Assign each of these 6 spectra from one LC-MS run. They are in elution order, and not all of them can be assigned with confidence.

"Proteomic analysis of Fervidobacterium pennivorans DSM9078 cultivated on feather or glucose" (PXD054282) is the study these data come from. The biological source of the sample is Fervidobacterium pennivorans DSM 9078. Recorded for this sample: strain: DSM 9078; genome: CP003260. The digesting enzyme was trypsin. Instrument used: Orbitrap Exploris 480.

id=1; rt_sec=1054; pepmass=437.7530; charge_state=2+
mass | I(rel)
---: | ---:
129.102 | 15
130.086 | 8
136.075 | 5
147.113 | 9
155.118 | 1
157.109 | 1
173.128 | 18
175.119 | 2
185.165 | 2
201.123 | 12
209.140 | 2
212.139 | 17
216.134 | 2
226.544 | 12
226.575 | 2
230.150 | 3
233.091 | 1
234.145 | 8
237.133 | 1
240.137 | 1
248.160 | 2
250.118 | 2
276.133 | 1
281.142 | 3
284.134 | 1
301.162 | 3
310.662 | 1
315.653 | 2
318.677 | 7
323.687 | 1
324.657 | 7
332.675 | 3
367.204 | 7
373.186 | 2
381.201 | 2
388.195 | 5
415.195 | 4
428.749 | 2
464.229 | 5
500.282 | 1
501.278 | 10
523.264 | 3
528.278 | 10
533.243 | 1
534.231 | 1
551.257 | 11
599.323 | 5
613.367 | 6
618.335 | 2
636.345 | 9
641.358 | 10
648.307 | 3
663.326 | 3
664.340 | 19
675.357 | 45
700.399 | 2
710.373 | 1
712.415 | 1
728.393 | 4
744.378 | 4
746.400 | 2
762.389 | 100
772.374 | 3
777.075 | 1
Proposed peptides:
* REELLSK (confidence 0.65)
* REELISK (confidence 0.20)
The sequence fits with Ile and with Leu.
Precursor neutral mass: 873.491 Da
What each peak is for the first candidate:
129.102: y1-H2O
130.086: y1-NH3
147.113: y1
216.134: y2-H2O
234.145: y2
415.195: b3
428.749: prec-H2O(2+)
500.282: a4
528.278: b4
613.367: a5
641.358: b5
700.399: a6
710.373: b6-H2O
728.393: b6

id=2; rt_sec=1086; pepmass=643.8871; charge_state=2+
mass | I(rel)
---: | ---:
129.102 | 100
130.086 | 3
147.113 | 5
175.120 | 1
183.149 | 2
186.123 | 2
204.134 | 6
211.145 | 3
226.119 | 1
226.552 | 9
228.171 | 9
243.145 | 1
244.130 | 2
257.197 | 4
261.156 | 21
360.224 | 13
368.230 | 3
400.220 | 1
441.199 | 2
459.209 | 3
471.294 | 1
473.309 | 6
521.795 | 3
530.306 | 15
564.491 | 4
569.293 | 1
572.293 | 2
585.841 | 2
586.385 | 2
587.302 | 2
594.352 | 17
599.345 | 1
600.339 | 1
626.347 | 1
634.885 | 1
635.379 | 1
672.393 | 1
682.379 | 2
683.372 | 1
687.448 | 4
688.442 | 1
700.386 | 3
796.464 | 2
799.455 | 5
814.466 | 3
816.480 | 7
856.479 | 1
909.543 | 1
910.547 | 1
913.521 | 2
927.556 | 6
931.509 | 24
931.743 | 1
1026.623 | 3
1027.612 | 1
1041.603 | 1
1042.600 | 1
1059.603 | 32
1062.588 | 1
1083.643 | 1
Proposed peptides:
* VKKDETIIVGGK (confidence 0.99)
Taxon: Fervidobacterium pennivorans | Precursor neutral mass: 1285.760 Da | Order not shown by the fragments: T6-I7
What each peak is:
129.102: y1-H2O
130.086: y1-NH3
147.113: y1
186.123: y2-H2O
204.134: y2
211.145: b2-NH3
228.171: b2
243.145: y3-H2O
244.130: y3-NH3
257.197: internal KK
261.156: y3
360.224: y4
459.209: internal DETI
471.294: b4
473.309: y5
521.795: y10-NH3(2+)
530.306: y10(2+)
585.841: y11-NH3(2+)
594.352: y11(2+)
600.339: b5
634.885: prec-H2O(2+)
635.379: prec-NH3(2+)
683.372: b6-H2O
799.455: y8-NH3
814.466: b7
816.480: y8
909.543: b8-H2O
910.547: b8-H2O+i
927.556: b8
931.509: y9
1026.623: b9
1059.603: y10
1083.643: b10

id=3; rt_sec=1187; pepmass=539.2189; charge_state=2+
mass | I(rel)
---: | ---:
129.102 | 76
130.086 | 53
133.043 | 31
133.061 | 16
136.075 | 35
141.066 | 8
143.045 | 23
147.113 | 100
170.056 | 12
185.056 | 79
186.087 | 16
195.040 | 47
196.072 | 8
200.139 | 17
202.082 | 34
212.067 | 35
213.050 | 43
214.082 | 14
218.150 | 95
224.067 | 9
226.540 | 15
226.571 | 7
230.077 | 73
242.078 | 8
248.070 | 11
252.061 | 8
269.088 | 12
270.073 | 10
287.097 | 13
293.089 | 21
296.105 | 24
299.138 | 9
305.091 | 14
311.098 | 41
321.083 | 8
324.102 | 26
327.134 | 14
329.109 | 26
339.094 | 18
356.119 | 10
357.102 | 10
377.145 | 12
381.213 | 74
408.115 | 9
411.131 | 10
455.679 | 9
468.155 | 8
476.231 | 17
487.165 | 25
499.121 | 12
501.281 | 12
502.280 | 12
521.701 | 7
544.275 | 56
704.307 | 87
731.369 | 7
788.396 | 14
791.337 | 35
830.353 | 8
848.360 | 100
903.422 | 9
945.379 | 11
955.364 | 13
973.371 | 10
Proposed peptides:
* DNGSC(+57.02)YYAK (confidence 0.99)
Precursor neutral mass: 1076.423 Da | Order not shown by the fragments: D1-N2
What each peak is:
129.102: y1-H2O
130.086: y1-NH3
133.043: imm C(cam)
136.075: imm Y
147.113: y1
200.139: y2-H2O
202.082: a2
212.067: b2-H2O
213.050: b2-NH3
218.150: y2
230.077: b2
248.070: internal SC(+57.02)
269.088: b3-H2O
270.073: b3-NH3
287.097: b3
296.105: internal C(+57.02)Y-CO
299.138: internal YY-CO
305.091: internal GSC(+57.02)
324.102: internal C(+57.02)Y
327.134: internal YY
356.119: b4-H2O
357.102: b4-NH3
381.213: y3
411.131: internal SC(+57.02)Y
468.155: internal GSC(+57.02)Y
487.165: internal C(+57.02)YY
544.275: y4
704.307: y5
791.337: y6
830.353: y7-H2O
848.360: y7
945.379: y8-NH3

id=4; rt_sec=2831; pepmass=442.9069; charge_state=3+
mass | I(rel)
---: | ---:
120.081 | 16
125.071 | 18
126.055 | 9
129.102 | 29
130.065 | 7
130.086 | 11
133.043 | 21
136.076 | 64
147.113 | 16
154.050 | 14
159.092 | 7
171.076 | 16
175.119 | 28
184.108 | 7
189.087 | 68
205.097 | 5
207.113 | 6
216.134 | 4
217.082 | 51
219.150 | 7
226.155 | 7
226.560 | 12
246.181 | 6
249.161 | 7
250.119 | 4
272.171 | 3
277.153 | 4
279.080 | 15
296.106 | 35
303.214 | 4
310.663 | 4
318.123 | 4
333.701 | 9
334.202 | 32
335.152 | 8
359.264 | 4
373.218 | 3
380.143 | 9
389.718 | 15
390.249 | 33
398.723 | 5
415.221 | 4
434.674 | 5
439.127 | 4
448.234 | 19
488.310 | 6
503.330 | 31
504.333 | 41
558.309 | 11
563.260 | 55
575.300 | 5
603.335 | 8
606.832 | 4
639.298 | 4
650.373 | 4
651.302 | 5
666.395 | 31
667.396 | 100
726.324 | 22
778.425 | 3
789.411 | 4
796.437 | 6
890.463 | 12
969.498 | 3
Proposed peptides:
* NPPKTWDELVK (confidence 0.90)
Taxon: Fervidobacterium pennivorans | Precursor neutral mass: 1325.699 Da | Order not shown by the fragments: P3-K4
What each peak is:
129.102: y1-H2O
130.086: y1-NH3
147.113: y1
159.092: imm W
184.108: a2
246.181: y2
359.264: y3
488.310: y4
558.309: y9(2+)
603.335: y5
606.832: y10(2+)
789.411: y6
890.463: y7

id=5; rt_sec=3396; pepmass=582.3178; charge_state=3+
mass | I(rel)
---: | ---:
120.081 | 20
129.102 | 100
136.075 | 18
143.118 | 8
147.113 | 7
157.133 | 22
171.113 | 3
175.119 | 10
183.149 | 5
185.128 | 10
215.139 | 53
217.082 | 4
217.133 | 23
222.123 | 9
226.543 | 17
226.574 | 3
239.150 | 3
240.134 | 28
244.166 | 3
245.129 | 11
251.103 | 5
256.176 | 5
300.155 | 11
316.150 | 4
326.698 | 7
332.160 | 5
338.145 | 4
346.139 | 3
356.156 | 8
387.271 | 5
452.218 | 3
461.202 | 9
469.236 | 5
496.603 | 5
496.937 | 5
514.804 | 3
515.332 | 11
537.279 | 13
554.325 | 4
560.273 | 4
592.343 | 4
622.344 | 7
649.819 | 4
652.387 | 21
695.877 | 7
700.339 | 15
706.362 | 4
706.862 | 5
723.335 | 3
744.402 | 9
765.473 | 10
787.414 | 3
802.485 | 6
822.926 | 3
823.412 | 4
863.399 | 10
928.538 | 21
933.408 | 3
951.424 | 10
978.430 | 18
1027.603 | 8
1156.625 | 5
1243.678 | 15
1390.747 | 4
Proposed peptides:
* EKPFSEVYIHQLVR (confidence 0.99)
Taxon: Fervidobacterium pennivorans | Precursor neutral mass: 1743.932 Da | Order not shown by the fragments: E1-K2, S5-E6, L12-V13
What each peak is:
120.081: imm F
136.075: imm Y
175.119: y1
240.134: b2-H2O
256.176: y2-H2O
316.150: internal SEV
326.698: y5(2+)
332.160: internal PFS
387.271: y3
461.202: internal PFSE
496.603: y12(3+)
496.937: y12(3+)+i
515.332: y4
560.273: internal PFSEV
622.344: y10(2+)
652.387: y5
695.877: y11(2+)
723.335: internal PFSEVY
744.402: y12(2+)
765.473: y6
928.538: y7
1027.603: y8
1243.678: y10
1390.747: y11

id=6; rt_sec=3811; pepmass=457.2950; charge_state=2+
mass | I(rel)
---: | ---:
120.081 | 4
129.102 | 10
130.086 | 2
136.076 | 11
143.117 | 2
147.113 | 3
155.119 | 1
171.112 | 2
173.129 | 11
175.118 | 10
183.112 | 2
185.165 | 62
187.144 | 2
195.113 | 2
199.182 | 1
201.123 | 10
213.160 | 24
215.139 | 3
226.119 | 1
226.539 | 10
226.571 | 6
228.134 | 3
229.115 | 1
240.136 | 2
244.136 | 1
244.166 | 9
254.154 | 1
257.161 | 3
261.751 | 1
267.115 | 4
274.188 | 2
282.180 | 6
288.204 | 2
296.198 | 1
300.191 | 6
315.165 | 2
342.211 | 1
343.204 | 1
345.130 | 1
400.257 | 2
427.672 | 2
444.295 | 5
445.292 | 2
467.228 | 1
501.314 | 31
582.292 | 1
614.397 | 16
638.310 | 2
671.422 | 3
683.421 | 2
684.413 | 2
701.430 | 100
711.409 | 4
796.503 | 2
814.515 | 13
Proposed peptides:
* VLSLGGIVR (confidence 0.99)
Taxon: Fervidobacterium pennivorans | Precursor neutral mass: 912.575 Da | Order not shown by the fragments: G6-I7
What each peak is:
143.117: internal LG-CO
171.112: internal LG
173.129: internal LS-CO
175.118: y1
183.112: internal LS-H2O
185.165: a2
201.123: internal LS
213.160: b2
228.134: internal LGG
257.161: y2-NH3
274.188: y2
282.180: b3-H2O
300.191: b3
315.165: internal SLGG
342.211: y7-H2O(2+)
444.295: y4
501.314: y5
614.397: y6
683.421: y7-H2O
701.430: y7
796.503: y8-H2O
814.515: y8